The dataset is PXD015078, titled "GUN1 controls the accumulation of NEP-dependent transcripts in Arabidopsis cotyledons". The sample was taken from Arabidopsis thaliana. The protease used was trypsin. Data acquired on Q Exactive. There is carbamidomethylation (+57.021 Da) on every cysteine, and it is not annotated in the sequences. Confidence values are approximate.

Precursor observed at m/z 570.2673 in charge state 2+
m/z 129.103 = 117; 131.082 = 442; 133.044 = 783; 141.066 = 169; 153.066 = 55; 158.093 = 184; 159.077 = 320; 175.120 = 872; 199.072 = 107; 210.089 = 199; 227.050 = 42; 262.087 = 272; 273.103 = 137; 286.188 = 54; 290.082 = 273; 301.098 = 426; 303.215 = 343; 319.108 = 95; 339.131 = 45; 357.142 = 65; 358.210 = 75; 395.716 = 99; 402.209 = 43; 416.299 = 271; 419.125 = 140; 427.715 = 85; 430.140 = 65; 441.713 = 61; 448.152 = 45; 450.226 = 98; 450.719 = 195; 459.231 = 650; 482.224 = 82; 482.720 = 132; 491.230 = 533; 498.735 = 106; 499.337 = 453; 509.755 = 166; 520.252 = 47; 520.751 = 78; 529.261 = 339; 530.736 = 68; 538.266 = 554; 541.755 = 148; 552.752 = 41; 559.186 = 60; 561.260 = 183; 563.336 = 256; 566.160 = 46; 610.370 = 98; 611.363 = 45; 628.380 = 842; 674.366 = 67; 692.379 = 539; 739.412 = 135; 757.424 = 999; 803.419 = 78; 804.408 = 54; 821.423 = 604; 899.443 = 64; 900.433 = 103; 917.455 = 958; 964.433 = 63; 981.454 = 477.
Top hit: GTCEEM[Oxidation]IKR
Confidence: 50%
Alternative assignments: GTCEEM[Oxidation]LKR 50%
The sequence fits with Ile and with Leu.
Measured neutral mass: 1138.520 Da
Peak labels under the best match:
| m/z | ion |
|---|---|
| 131.082 | a2 |
| 133.044 | imm. C(cam) |
| 141.066 | b2-H2O |
| 158.093 | y1-NH3 |
| 159.077 | b2 |
| 175.120 | y1 |
| 262.087 | int TC |
| 286.188 | y2-NH3 |
| 290.082 | int CE |
| 301.098 | b3-H2O |
| 303.215 | y2 |
| 319.108 | b3 |
| 402.209 | y6-H2O²⁺ |
| 416.299 | y3 |
| 419.125 | int CEE |
| 430.140 | b4-H2O |
| 448.152 | b4 |
| 459.231 | y7-CH4SO²⁺ |
| 482.224 | y7-H2O²⁺ |
| 482.720 | y7-NH3²⁺ |
| 491.230 | y7²⁺ |
| 499.337 | y4-CH4SO |
| 509.755 | y8-CH4SO²⁺ |
| 538.266 | parent-CH4SO²⁺ |
| 541.755 | y8²⁺ |
| 559.186 | b5-H2O |
| 561.260 | parent-H2O²⁺ |
| 563.336 | y4 |
| 566.160 | int CEEM[Oxidation] |
| 628.380 | y5-CH4SO |
| 674.366 | y5-H2O |
| 692.379 | y5 |
| 757.424 | y6-CH4SO |
| 803.419 | y6-H2O |
| 821.423 | y6 |
| 917.455 | y7-CH4SO |
| 964.433 | y7-NH3 |
| 981.454 | y7 |